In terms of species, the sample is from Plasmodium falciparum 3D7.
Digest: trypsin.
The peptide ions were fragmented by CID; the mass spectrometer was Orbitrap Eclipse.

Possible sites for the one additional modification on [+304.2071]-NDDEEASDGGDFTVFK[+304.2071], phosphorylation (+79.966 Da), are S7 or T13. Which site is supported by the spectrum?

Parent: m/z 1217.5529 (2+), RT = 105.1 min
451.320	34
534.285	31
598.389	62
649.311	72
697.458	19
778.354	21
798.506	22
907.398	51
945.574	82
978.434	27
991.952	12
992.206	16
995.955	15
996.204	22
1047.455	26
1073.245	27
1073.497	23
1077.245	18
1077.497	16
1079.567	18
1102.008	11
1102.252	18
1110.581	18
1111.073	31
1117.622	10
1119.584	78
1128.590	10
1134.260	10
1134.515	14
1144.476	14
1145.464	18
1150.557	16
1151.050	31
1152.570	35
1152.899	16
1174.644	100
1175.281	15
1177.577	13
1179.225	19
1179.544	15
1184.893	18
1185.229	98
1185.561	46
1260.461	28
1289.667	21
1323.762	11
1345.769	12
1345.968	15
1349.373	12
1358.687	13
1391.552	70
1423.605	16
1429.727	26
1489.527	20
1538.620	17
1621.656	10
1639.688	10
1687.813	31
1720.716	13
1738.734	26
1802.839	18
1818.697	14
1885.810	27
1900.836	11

Position of the modification: S7. Written out: [+304.2071]-NDDEEAS[+79.9663]DGGDFTVFK[+304.2071]. Localization to S7 is in line with y5 at 945.574, y8 at 1174.644 and b8 at 1260.461; localization to T13 is not.

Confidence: confident
Assignments:
y1 451.320
y2 598.389
y3 697.458
y4 798.506
y5 945.574
y7 1117.622
y8 1174.644
y9 1289.667
b2 534.285
b3 649.311
b4 778.354
b5 907.398
b6 978.434
b8 1260.461
b11 1489.527
y10-H3PO4 1358.687
y11-H3PO4 1429.727
y13-H3PO4 1687.813
y14-H3PO4 1802.839
b7-H3PO4 1047.455
b11-H3PO4 1391.552
b12-H3PO4 1538.620
b14-H3PO4 1738.734
b14-H2O 1818.697
b15-H3PO4 1885.810